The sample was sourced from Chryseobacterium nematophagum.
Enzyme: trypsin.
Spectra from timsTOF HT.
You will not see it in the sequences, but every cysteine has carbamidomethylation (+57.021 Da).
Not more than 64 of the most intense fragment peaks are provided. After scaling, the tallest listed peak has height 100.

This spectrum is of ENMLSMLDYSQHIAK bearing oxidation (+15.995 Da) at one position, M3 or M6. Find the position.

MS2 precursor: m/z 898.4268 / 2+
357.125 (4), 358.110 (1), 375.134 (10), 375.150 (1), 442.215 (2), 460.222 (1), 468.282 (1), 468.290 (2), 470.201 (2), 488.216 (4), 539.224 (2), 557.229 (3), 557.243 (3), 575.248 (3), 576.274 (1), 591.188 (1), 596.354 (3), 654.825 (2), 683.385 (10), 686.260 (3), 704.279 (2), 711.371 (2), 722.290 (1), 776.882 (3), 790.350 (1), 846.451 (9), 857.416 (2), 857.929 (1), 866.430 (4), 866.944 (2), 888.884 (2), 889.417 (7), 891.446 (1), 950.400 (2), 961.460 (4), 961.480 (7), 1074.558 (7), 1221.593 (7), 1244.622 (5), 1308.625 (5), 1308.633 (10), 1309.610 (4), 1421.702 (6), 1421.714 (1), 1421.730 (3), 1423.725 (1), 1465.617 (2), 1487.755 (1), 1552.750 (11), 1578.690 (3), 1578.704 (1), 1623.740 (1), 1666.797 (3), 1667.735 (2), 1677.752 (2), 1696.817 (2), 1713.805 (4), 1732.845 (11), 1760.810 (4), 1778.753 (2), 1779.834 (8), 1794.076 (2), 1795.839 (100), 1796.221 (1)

The modification is on M6: ENMLSM(ox)LDYSQHIAK. On the basis of b3 at 375.134, y10 at 1221.593 and y11 at 1308.625, the site that fits is M6, not M3.

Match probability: 0.99
Annotated peaks: [(357.13, "b3-H2O"), (358.11, "b3-NH3"), (375.13, "b3"), (460.22, "a4"), (468.29, "y4"), (470.20, "b4-H2O"), (488.22, "b4"), (557.24, "b5-H2O"), (575.25, "b5"), (596.35, "y5"), (654.83, "y11 2+"), (683.39, "y6"), (704.28, "b6-H2O"), (711.37, "y12 2+"), (722.29, "b6"), (776.88, "y13 2+"), (846.45, "y7"), (866.43, "precursor-CH4SO 2+"), (889.42, "precursor-H2O 2+"), (950.40, "b8"), (961.48, "y8"), (1074.56, "y9"), (1221.59, "y10"), (1308.63, "y11"), (1421.71, "y12"), (1465.62, "b12"), (1552.75, "y13"), (1578.69, "b13"), (1666.80, "y14"), (1795.84, "precursor")]